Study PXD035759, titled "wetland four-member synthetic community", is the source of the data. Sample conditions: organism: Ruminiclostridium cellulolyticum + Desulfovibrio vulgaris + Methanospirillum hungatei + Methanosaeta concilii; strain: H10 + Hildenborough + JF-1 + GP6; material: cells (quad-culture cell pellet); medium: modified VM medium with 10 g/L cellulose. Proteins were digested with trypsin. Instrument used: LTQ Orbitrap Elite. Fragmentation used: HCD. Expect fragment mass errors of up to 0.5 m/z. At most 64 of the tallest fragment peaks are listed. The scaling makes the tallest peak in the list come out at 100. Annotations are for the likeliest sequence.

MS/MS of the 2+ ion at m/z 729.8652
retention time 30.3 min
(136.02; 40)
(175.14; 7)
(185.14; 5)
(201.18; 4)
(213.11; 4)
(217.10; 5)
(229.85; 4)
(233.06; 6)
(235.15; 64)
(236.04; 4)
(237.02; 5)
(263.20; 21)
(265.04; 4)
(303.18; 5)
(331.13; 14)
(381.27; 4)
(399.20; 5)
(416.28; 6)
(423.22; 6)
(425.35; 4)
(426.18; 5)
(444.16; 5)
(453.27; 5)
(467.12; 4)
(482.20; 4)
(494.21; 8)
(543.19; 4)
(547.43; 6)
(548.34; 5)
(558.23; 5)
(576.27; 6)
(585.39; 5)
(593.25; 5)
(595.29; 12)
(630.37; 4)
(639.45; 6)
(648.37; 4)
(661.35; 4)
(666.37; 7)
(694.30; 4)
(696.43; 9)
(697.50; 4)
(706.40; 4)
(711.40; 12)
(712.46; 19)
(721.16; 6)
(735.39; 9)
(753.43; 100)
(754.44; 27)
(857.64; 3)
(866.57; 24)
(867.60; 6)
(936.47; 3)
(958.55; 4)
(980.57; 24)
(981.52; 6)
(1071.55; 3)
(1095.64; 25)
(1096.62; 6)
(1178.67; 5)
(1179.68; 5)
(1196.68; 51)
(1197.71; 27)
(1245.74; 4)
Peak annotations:
175.14 → y_1
235.15 → a_2
263.20 → b_2
423.22 → y_3
494.21 → y_4
576.27 → b_5-NH3
593.25 → b_5
595.29 → y_5
648.37 → y_12^2
696.43 → y_6
697.50 → y_6+i
706.40 → b_6
735.39 → y_7-H2O or a_7
753.43 → y_7
754.44 → y_7+i
866.57 → y_8
867.60 → y_8+i
980.57 → y_9
981.52 → y_9+i
1095.64 → y_10
1096.62 → y_10+i
1178.67 → y_11-H2O
1196.68 → y_11
1197.71 → y_11+i
Best match: YVTDNIGTTATFR (prob. 0.99)
Molecular formula: C64H99N17O22; Precursor error: +0.5 ppm; Cleavages seen: 11 of 12; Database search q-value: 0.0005; Species: Ruminiclostridium cellulolyticum; Measured neutral mass: 1457.716 Da